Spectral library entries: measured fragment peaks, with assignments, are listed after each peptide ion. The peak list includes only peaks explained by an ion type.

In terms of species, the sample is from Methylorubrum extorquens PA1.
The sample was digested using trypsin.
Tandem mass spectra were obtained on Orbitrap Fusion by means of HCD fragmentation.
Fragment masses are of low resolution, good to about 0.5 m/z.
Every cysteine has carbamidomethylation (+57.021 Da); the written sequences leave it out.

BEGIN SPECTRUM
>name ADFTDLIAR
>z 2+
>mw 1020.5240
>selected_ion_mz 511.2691
m/z;height;label
120.18;1000;immonium F
157.18;314;y1-H2O
159.05;341;a2
175.04;253;y1
187.09;393;b2
246.19;319;y2
359.16;148;y3
472.35;417;y4
587.46;859;y5
588.40;205;y5+i
688.54;629;y6
689.50;169;y6+i
835.45;258;y7
END SPECTRUM
Confidence in the match: very high, 99%